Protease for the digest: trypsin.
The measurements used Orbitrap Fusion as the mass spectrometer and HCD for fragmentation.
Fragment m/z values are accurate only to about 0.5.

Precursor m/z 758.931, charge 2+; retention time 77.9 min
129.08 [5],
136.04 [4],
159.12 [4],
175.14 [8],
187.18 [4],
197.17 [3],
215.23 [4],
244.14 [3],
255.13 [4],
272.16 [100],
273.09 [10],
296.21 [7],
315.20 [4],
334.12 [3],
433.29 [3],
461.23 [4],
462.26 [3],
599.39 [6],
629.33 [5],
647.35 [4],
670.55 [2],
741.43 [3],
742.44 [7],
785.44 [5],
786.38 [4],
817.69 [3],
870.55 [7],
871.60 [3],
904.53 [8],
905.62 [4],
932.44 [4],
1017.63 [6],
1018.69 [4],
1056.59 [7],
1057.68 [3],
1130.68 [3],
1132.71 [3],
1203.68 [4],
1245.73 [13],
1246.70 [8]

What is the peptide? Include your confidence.
ITVFWKELIDPR
Confidence: 99%

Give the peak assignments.
159.12: immonium W, 175.14: y1, 187.18: a2, 197.17: b2-18, 215.23: b2, 255.13: y2-17, 272.16: y2, 296.21: b3-18, 433.29: a4, 461.23: b4, 629.33: b5-18, 647.35: b5, 742.44: y6, 870.55: y7, 871.60: y7 isotope, 904.53: b7, 905.62: b7 isotope, 1017.63: b8, 1018.69: b8 isotope, 1056.59: y8, 1057.68: y8 isotope, 1130.68: b9, 1203.68: y9, 1245.73: b10, 1246.70: b10 isotope

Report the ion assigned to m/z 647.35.
The peak at m/z 647.35 belongs to b5, i.e. the first 5 residues (ITVFW), charge 1+.

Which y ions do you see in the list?
y1, y2, y6, y7, y8 and y9.